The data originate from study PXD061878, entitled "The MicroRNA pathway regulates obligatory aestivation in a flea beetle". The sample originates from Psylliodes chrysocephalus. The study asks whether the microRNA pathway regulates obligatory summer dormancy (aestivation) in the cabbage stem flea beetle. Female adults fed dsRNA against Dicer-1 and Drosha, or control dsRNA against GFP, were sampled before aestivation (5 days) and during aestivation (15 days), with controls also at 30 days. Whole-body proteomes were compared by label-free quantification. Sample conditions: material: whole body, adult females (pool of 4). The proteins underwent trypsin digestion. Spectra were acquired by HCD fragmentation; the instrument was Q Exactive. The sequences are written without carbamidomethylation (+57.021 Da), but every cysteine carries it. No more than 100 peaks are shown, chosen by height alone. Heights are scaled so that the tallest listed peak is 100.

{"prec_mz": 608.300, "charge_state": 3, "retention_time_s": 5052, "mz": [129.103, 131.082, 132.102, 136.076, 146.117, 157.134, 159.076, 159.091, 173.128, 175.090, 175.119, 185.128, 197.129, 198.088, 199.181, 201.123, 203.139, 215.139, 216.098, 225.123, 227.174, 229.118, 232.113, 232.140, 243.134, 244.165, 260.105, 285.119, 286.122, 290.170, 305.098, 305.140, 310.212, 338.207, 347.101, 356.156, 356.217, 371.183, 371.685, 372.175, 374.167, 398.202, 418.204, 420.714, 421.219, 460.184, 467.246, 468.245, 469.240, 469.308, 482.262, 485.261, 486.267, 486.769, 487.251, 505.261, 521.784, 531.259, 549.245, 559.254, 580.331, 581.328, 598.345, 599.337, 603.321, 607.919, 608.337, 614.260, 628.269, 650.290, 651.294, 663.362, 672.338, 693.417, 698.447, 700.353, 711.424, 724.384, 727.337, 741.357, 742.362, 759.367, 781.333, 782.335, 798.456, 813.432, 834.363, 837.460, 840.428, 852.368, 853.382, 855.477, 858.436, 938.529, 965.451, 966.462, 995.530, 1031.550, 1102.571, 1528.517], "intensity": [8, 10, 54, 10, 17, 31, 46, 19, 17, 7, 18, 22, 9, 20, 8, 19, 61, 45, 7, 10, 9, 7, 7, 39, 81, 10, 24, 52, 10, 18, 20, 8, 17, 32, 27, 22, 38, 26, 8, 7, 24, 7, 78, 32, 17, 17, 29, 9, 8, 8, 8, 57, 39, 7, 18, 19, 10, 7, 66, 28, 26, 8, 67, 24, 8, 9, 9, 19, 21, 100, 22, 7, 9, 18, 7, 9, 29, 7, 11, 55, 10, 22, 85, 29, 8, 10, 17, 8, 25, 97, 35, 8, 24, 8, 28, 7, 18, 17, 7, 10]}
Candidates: {"VCADIISVLAMTMGEGR": "99%"}
Modifications: only the fixed ones
Intensity explained: 36%
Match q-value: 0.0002
Measured neutral mass: 1821.878 Da
Order taken from the database: V1-C2, A3-I5, G14-E15
Annotated peaks: y1 = 175.119, a2 = 232.113, y2 = 232.140, b2 = 260.105, int CAD = 347.101, y4 = 418.204, int CADI = 460.184, a5 = 531.259, y5 = 549.245, b5 = 559.254, y6 = 650.290, y6 isotope = 651.294, b6 = 672.338, b7-H2O = 741.357, b7-H2O isotope = 742.362, b7 = 759.367, y7 = 781.333, y7 isotope = 782.335, y8-H2O = 834.363, b8-H2O = 840.428, y8 = 852.368, b8 = 858.436, y9 = 965.451, y9 isotope = 966.462
Apparently also in the isolation window: ELIEIISGASAL (2+), giving y1 = 132.102, y2 = 203.139, b2 = 243.134, y3 = 290.170, b3 = 356.217, b4 = 485.261, y6 = 505.261, b5 = 598.345, b6 = 711.424, b7 = 798.456, b8 = 855.477